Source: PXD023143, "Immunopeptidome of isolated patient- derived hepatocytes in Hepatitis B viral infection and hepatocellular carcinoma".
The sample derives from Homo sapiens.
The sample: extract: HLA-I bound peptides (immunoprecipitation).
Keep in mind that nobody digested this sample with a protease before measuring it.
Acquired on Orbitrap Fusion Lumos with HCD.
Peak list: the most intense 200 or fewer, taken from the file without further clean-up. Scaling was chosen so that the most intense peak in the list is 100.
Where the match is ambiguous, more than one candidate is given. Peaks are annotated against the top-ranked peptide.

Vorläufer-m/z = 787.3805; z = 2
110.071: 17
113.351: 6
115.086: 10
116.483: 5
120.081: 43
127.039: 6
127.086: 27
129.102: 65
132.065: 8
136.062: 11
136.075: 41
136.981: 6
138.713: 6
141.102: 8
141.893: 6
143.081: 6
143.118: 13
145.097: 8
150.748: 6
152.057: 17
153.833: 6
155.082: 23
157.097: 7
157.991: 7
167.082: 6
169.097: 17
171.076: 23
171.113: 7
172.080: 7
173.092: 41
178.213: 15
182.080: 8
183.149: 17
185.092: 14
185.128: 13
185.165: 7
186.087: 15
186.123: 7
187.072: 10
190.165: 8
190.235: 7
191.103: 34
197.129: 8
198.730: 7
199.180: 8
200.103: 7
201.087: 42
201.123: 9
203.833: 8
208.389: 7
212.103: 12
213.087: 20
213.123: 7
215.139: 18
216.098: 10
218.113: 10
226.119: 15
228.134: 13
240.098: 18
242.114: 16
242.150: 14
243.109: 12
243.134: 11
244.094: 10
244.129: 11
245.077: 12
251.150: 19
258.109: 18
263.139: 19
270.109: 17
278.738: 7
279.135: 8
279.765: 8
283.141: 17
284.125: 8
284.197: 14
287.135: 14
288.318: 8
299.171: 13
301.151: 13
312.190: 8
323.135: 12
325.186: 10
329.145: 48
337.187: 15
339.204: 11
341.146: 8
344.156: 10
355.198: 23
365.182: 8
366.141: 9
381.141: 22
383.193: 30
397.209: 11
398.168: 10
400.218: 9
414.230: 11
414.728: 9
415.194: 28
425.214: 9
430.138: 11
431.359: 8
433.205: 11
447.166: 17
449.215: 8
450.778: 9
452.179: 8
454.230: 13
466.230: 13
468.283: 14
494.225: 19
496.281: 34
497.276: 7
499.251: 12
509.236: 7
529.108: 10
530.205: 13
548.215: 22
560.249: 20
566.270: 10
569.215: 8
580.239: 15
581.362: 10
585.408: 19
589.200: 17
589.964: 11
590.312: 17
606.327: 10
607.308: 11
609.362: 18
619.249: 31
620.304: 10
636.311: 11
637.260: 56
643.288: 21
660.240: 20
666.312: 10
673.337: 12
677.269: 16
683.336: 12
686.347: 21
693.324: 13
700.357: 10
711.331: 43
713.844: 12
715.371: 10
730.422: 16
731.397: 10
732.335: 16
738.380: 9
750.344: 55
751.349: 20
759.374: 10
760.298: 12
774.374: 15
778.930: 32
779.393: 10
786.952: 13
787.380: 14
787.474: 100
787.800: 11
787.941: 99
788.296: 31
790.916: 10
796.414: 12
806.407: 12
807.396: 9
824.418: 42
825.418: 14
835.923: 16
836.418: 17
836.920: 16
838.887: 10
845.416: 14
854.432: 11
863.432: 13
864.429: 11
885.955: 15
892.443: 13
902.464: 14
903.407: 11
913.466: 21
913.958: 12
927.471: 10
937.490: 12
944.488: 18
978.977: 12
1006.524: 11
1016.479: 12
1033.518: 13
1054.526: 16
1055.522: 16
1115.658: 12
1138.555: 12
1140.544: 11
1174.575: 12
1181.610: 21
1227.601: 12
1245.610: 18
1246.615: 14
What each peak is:
mz,ion
191.103,y2 +TA
433.205,y5 +GGQ
580.239,y6 +M(ox)
637.260,y7 +G
750.344,y8 +L
863.432,y9 +I
1245.610,y13
201.087,b2 +AE
329.145,b3 +Q
711.331,b7
824.418,b8 +I
937.490,b9 +L
415.194,y5-H2O
619.249,y7-H2O
686.347,y8-CH4SO
732.335,y8-H2O
845.416,y9-H2O
1181.610,y13-CH4SO
1227.601,y13-H2O
693.324,b7-H2O
806.407,b8-H2O
807.396,b8-NH3
173.092,a2
301.151,a3
683.336,a7
796.414,a8
787.380,precursor(2+)
243.109,int GGQ
270.109,int PDG
284.197,int GLI
287.135,int GQT
341.146,int QPD
344.156,int GGQT
383.193,int PDGL
398.168,int QPDG
609.362,int PDGLIL
751.349,y8 iso1
825.418,b8 iso1
864.429,y9 iso1
1246.615,y13 iso1
Hits: {"AEQPDGLILGM(ox)GGQTA": 0.99}
PTMs: oxidation on M11; Elemental formula: C65H108N18O25S; Theoretical neutral mass: 1572.7454 Da; Error: +0.7 ppm; Bonds covered: 8 of 15; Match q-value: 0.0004; Order not shown by the fragments: A1-E2, P4-L7, G12-Q14, T15-A16